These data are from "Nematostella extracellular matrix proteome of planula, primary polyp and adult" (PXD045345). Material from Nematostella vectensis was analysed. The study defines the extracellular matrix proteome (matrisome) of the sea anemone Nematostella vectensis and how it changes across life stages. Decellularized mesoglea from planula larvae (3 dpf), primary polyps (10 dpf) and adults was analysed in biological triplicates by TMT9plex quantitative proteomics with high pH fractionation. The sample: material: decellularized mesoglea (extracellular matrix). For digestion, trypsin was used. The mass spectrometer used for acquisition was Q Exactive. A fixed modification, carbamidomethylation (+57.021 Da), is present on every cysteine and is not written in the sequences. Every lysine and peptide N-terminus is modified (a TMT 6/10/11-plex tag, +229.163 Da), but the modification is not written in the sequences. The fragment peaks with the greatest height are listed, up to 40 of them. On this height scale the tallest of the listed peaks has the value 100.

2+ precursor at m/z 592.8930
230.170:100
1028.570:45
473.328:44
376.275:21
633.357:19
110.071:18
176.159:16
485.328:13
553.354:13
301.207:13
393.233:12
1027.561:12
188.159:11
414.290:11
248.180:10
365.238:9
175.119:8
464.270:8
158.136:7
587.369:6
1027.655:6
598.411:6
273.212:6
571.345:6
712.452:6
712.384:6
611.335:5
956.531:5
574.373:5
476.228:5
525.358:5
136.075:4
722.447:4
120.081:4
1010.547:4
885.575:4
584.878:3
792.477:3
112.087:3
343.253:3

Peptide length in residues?
It has 7 residues.

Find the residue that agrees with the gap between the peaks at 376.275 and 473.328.
Gap 97.053: proline (P), residue mass 97.053.

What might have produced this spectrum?
  ALAINPK (0.99)

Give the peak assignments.
cleaved tag 230.170 | a1 273.212 | b1 301.207 | y1 376.275 | b2 414.290 | y2 473.328 | b3 485.328 | y3 587.369 | b4 598.411 | b5 712.452 | b6-NH3 792.477

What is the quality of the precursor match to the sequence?
We calculate m/z 592.8920, so the error is +1.7 ppm.